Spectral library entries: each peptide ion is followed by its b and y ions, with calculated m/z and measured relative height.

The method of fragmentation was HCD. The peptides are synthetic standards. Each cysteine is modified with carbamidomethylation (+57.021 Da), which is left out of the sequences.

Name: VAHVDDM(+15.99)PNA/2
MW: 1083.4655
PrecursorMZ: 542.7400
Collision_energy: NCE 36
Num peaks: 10
171.113 4 b2
204.098 13 y2
301.151 37 y3
308.172 66 b3
319.151 14 b6(2+)
392.668 18 b7(2+)
407.240 23 b4
522.267 9 b5
637.294 100 b6
784.329 96 b7

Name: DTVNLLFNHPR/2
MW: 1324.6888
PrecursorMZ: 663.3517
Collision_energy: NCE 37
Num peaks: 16
175.119 29 y1
217.082 39 b2
272.172 52 y2
316.150 9 b3
335.675 2 y5(2+)
409.231 17 y3
430.193 16 b4
505.780 1 y8(2+)
523.274 28 y4
543.277 14 b5
670.342 96 y5
783.426 100 y6
803.430 1 b7
896.510 41 y7
1010.553 75 y8
1109.621 10 y9

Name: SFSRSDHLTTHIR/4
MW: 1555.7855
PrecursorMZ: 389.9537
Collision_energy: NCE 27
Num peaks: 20
175.119 21 y1
213.135 12 y3(2+)
235.108 8 b2
263.658 6 y4(2+)
288.203 30 y2
293.172 15 y7(3+)
314.182 10 y5(2+)
370.724 15 y6(2+)
409.183 7 b7(2+)
425.262 19 y3
439.254 11 y7(2+)
441.569 100 y11(3+)
465.725 6 b8(2+)
490.592 56 y12(3+)
516.249 3 b9(2+)
526.310 39 y4
540.283 5 y9(2+)
627.357 78 y5
740.441 15 y6
817.359 4 b7